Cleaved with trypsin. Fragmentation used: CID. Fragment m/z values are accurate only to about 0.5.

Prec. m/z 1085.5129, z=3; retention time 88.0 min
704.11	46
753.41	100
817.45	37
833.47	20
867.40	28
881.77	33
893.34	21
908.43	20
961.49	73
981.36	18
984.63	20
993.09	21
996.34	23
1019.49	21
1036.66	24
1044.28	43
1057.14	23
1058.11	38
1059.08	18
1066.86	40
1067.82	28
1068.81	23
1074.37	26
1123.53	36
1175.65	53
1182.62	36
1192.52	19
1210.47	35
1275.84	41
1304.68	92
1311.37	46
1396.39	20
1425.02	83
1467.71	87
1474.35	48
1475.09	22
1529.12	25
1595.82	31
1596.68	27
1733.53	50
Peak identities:
908.43	y8
1036.66	y9
1123.53	y10
981.36	y17++
1182.62	y21++
1275.84	y22++
1311.37	y23++
1425.02	y26++
1474.35	y27++
893.34	b16++
993.09	b18++
1066.86	b19++
1019.49	y9-NH3
1396.39	y25++ or b25-H2O++
Candidates:
1) C[+57.0215]FVGGLAWATDDHNLQQAFSQYGEILDAK [very likely, 90%]
Mods: carbamidomethylation on C1; Precursor error: +0.9 ppm; Intensity explained: 32%; Backbone bonds with an ion: 11 of 28; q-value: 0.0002; Stretches of unproven order: C1-F2, G4-L6, A9-D12, H13-Q16, Q17-A18, Y22-K29